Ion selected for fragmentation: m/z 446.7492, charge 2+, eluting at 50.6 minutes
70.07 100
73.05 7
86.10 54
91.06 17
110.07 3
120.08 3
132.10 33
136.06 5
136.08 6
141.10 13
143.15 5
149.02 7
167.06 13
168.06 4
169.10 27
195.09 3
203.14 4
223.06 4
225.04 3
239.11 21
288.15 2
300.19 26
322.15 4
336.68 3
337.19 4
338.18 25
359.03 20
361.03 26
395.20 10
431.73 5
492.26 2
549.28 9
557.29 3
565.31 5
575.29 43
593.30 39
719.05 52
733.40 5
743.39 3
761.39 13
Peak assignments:
70.07 imm(P)
86.10 imm(L/I)
110.07 imm(H)
132.10 y1
141.10 int PA-CO
169.10 int PA
203.14 y2
239.11 b2
288.15 b6-H2O^2
300.19 y3
336.68 b7-H2O^2
338.18 b3
395.20 b4
492.26 b5
575.29 b6-H2O
593.30 b6
733.40 a8
743.39 b8-H2O
761.39 b8
Call: THVGPTPAI, confident, 99%
Modified residues: none
Chemical formula: C40H65N11O12
Cleavages seen: 7 of 8
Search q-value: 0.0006
Measured neutral mass: 891.484 Da
Residues the ladder does not order: T1-H2

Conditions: The sample material stems from Homo sapiens. The sample: extract: MHC class I immunoprecipitated peptides. A protease was not used on the sample before the peptides were measured. Instrument of acquisition: orbitrap.